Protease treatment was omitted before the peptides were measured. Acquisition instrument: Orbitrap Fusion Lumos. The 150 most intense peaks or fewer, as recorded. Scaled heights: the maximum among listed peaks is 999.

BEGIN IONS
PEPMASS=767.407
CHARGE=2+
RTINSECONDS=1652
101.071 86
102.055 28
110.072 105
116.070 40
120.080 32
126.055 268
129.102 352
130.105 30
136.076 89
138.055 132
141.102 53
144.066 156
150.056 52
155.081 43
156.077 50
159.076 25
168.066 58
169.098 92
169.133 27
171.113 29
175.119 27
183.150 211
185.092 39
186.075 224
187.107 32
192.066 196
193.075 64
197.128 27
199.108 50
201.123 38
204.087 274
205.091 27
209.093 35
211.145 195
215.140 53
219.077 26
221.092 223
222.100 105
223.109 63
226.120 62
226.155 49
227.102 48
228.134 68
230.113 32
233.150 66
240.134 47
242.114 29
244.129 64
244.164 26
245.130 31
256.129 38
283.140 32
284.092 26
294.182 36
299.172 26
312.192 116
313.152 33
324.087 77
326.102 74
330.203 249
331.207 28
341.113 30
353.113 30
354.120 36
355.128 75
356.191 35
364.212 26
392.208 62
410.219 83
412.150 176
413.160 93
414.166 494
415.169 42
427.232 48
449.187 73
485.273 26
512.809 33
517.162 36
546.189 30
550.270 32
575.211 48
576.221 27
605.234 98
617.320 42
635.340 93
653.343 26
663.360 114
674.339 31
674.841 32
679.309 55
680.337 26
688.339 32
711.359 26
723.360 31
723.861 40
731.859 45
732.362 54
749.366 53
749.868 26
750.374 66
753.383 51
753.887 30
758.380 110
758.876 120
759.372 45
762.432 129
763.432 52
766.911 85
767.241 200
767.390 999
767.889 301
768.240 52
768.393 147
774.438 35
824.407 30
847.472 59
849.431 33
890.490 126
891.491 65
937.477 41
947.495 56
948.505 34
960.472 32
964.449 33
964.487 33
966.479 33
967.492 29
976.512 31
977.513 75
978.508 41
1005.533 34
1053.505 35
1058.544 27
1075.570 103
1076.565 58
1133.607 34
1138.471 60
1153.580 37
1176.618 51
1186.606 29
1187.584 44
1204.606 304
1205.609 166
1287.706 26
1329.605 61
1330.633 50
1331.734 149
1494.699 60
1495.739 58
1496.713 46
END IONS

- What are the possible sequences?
  - AGVQAVHVQGQEPLT: 0.99

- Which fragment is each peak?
  101.071 a2 | 102.055 y1-18 | 110.072 imm. H | 215.140 y2-18 | 228.134 b3 | 233.150 y2 | 299.172 int(VQA) | 312.192 y3-18 | 330.203 y3 | 331.207 y3 isotope | 356.191 b4 | 427.232 b5 | 663.360 b7 | 762.432 b8 | 763.432 b8 isotope | 890.490 b9 | 891.491 b9 isotope | 947.495 b10 | 948.505 b10 isotope | 1058.544 b11-17 | 1075.570 b11 | 1076.565 b11 isotope | 1176.618 a12 | 1186.606 b12-18 | 1187.584 b12-17 | 1204.606 b12 | 1205.609 b12 isotope

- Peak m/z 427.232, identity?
  The annotation at m/z 427.232 is b5, which stands for the first 5 residues (AGVQA), charge 1+.

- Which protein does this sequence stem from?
  Polyadenylate-binding protein 4 (LOC103511827, A0A1S3D5F4), residues 208 to 222.